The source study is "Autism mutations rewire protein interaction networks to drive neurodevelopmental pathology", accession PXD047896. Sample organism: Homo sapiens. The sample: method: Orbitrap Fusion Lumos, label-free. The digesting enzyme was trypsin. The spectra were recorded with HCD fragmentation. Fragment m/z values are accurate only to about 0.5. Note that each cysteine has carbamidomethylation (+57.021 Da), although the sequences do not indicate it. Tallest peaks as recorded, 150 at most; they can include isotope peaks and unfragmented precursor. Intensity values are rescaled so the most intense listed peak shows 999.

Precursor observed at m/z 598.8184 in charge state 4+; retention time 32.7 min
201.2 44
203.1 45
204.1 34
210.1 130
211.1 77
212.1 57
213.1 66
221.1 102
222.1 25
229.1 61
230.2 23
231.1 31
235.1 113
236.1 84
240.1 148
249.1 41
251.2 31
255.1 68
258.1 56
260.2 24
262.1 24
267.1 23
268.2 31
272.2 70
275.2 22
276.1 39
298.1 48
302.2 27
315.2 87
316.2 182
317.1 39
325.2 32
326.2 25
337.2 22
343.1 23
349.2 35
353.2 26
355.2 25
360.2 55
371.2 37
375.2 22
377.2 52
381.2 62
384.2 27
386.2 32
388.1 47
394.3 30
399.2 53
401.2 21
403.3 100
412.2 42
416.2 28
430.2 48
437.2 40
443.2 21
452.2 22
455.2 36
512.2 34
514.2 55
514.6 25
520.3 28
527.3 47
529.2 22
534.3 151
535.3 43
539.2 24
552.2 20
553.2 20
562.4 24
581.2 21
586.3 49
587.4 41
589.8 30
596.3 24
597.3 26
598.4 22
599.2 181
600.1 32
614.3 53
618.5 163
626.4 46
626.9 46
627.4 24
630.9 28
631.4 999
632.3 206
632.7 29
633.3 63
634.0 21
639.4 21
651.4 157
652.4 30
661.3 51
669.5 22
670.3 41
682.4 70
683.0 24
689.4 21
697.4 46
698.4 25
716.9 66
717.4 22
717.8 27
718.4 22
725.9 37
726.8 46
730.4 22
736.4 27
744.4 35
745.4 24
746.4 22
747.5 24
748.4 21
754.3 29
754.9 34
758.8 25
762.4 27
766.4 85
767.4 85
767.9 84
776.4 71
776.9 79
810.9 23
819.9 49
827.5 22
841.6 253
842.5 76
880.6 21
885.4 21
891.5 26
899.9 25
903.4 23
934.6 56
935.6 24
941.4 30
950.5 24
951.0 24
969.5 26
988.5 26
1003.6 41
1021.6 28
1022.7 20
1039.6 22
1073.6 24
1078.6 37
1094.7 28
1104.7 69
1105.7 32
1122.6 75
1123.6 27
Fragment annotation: y2 (272.2) | y3 (403.3) | y4 (534.3) | y5 (631.4) | y5++ (316.2) | y6 (744.4) | y7 (841.6) | b3 (302.2) | b4 (430.2) | b5 (527.3) | b6 (626.4) | b7 (697.4) | b10 (1039.6) | b12++ (618.5) | b8-H2O (766.4) | y4 M+1 (535.3) | y5 M+1 (632.3) | b7 M+1 (698.4) | y7 M+1 (842.5)
Top hit: GDEKPVASVRPVQSTPIPMMPR
Chance of being right: 0.99
Elemental formula: C103H174N30O31S2; Mass error: +1.8 ppm; Share of listed intensity explained: 33%; Cleavages seen: 13 of 21; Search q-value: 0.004; Taxon: Homo sapiens; Order not fixed by the main ion series: G1-E3, S8-R10, P11-V12, Q13-T15, P21-R22